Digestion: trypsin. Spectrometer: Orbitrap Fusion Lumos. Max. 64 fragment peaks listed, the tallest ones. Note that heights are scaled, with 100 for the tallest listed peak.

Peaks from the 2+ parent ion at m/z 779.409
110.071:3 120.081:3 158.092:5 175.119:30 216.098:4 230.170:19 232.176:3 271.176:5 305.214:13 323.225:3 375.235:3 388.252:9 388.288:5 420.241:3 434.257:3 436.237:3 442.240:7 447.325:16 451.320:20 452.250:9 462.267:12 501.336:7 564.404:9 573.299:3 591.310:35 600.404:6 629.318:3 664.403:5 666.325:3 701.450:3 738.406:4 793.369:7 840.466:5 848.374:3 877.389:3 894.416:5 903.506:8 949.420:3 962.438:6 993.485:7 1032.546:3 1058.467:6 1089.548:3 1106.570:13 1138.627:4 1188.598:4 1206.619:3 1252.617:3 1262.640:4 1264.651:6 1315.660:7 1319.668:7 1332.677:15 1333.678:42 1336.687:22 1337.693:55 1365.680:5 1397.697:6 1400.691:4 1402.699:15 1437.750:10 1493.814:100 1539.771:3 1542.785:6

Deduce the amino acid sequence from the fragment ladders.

The precursor ion (m/z 779.409, charge 2+) has a neutral mass of 1556.803 Da.

Reading from the C-terminal end, the y series starts at water plus a proton (19.018):
y1 175.119: +156.101 = R
y3 375.235: +200.116 = a gap consistent with L/I + S, or T + V
y4 462.267: +87.032 = S
y5 591.310: +129.043 = E
y7 793.369: +202.059 = a gap consistent with A + M, or C + V, or D + S
y8 894.416: +101.047 = T
y9 993.485: +99.069 = V
y10 1106.570: +113.085 = L/I
Subtracting the last y ion from MH+: 451.24 = M(+15.99) with the terminal +304.21

b ladder from the N-terminus, baseline proton = 1.007:
b1 452.250: +451.243 = M(+15.99) with the terminal +304.21
b3 664.403: +212.153 = a gap consistent with L/I + V

Together the steps give [+304.2071]-M[+15.9949]LVT<gap 202.059>ES<gap 200.116>R, with each open stretch written as its mass. I and L are not distinguished.

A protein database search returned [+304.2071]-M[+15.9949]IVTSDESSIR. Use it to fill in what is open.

The gap of 202.059 is SD, calculated 202.059.
The gap of 200.116 is SI, calculated 200.116.
Total: 1556.804 Da calculated, 1556.803 Da from the precursor.

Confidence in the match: 0.99
Matched peaks: 175.119 y1 +R, 375.235 y3 +SI, 462.267 y4 +S, 591.310 y5 +E, 793.369 y7 +SD, 894.416 y8 +T, 993.485 y9 +V, 1106.570 y10 +I, 452.250 b1 +[+304.2071]-M[+15.9949], 664.403 b3 +IV, 158.092 y1-17, 271.176 y2-17, 573.299 y5-18, 877.389 y8-17, 1089.548 y10-17, 501.336 b2-64, 600.404 b3-64, 701.450 b4-64, 903.506 b6-64, 1206.619 b9-64, 1252.617 b9-18, 1365.680 b10-18, 305.214 cleaved tag